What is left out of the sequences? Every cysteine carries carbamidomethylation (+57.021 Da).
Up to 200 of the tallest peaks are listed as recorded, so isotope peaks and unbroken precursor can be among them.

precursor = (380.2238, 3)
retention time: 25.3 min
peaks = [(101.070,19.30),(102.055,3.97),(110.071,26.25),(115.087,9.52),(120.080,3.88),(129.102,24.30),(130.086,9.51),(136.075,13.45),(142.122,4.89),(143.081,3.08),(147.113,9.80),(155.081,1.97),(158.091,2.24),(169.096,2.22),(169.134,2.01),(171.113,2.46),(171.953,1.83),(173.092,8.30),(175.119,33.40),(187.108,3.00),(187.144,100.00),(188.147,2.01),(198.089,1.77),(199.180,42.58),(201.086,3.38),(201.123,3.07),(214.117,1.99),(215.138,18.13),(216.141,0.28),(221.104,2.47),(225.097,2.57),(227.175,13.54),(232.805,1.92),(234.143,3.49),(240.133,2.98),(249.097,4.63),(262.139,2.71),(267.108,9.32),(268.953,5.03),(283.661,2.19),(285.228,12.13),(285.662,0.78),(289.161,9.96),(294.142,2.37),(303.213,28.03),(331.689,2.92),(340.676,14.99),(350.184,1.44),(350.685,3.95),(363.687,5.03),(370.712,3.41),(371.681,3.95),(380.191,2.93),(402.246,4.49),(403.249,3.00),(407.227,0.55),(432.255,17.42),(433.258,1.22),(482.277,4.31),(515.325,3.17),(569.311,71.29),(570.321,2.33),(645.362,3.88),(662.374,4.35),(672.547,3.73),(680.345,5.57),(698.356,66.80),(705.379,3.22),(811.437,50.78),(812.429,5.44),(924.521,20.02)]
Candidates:
1. TLLLEHEKR | confident, 99%
Modifications: none
Molecular formula: C50H87N15O15
Calculated monoisotopic mass: 1137.6506 Da
Neutral mass: 1137.650 Da
Order taken from the database: T1-L2
Ions assigned:
m/z 175.119: y1
m/z 303.213: y2
m/z 432.255: y3
m/z 569.311: y4
m/z 698.356: y5
m/z 811.437: y6
m/z 924.521: y7
m/z 215.138: b2
m/z 158.091: y1-NH3
m/z 680.345: y5-H2O
m/z 340.676: y5-H2O(2+)
m/z 187.144: a2
m/z 199.180: int LL-CO
m/z 227.175: int LL
m/z 249.097: int EH-H2O
m/z 267.108: int EH
m/z 380.191: int LEH
m/z 102.055: imm E
m/z 110.071: imm H
m/z 188.147: a2+i
m/z 216.141: b2+i
m/z 433.258: y3+i

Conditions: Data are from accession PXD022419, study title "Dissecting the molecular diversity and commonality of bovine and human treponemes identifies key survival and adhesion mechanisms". Experimental condition: material: cell pellet. The proteins underwent trypsin digestion. The data come from Q Exactive.